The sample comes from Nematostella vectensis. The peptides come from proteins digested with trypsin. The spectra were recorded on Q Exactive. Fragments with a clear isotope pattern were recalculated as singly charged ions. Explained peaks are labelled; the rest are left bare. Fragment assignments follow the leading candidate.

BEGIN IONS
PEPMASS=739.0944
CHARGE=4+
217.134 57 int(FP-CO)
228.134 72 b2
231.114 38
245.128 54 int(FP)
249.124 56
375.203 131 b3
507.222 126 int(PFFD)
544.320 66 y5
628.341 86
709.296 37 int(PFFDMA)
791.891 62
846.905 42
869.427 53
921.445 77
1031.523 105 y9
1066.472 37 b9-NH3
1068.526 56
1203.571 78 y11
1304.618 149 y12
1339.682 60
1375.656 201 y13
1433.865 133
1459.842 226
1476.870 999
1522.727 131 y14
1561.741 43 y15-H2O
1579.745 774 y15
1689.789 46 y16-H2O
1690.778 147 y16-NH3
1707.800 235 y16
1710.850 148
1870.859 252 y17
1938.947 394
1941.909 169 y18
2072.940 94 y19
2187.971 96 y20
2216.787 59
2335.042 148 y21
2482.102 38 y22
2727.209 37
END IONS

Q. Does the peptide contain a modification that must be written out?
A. No, none to report.

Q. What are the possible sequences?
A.
1) NLFPFFDMAYQGFATGDTDRDAQAVR, probability 99%